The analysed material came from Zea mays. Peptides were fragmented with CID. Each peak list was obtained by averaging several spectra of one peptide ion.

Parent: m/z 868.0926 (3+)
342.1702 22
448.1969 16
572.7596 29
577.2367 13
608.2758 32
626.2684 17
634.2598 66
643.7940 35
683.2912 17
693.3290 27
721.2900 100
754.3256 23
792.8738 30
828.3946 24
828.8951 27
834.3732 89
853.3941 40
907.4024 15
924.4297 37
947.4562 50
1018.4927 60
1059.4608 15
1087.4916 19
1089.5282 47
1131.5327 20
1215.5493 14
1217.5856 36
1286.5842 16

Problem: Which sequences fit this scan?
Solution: NINPDEAVAYGAAVQAAILSGEGN(deam)EK, 99%

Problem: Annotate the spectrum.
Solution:
y_4	448.1969
y_5	577.2367
y_6	634.2598
y_7	721.2900
y_8	834.3732
y_9	947.4562
y_10	1018.4927
y_11	1089.5282
y_12	1217.5856
b_3	342.1702
b_6	683.2912
b_7	754.3256
b_8	853.3941
b_9	924.4297
b_10	1087.4916
b_12	1215.5493
b_13	1286.5842
b_9-NH3	907.4024

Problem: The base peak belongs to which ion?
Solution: m/z 721.2900 is due to y_7, that is, the last 7 residues (SGEGNEK), charge 1+.